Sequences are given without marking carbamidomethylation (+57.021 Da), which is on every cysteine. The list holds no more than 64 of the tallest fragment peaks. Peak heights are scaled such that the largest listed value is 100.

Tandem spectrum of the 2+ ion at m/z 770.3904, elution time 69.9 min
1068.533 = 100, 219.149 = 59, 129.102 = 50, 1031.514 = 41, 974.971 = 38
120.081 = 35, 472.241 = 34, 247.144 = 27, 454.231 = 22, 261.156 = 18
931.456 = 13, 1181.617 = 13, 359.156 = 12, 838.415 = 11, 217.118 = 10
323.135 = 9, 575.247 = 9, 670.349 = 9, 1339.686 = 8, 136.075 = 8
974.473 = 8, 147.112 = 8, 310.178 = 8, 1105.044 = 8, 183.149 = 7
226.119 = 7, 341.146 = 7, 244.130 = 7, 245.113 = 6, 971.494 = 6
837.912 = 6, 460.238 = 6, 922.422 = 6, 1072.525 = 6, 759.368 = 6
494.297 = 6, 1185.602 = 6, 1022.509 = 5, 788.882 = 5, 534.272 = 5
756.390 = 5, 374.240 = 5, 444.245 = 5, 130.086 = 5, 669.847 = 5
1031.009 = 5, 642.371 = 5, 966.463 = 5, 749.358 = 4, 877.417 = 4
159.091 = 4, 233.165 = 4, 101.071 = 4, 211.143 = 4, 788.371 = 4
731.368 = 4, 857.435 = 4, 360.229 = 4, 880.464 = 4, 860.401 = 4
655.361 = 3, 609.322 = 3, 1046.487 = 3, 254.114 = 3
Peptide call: DDKLPNTFDLAYK
Estimated confidence: almost certain
Mods: none
Chemical formula: C70H106N16O23
Share of listed intensity explained: 48%
Bond coverage: 10 of 12
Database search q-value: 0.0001
Species: Pisum sativum
Annotation: 120.081 = F immonium | 129.102 = y1-H2O | 130.086 = y1-NH3 | 136.075 = Y immonium | 147.112 = y1 | 310.178 = y2 | 341.146 = b3-H2O | 359.156 = b3 | 444.245 = a4 | 454.231 = b4-H2O | 472.241 = b4 | 494.297 = y4 | 575.247 = int. PNTFD | 609.322 = y5 | 655.361 = y11++ | 756.390 = y6 | 857.435 = y7 | 931.456 = b8 | 971.494 = y8 | 1046.487 = b9 | 1068.533 = y9 | 1181.617 = y10
Likely also present: VFLSWVRPTTQDQNTCINK, 3+, precursor 769.72. Ions: 247.144 = b2 | 261.156 = y2 | 360.229 = b3 | 374.240 = y3 | 534.272 = y4 | 749.358 = y6 | 877.417 = y7

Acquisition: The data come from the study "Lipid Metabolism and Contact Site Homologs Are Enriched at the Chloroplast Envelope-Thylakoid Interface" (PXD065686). The sample under study is from Lathyrus oleraceus. Sample conditions: material: chloroplast membrane fraction; extract: sucrose gradient membrane fraction, in-gel tryptic digest. Peptides were produced with trypsin as the protease. Instrument = Orbitrap Eclipse.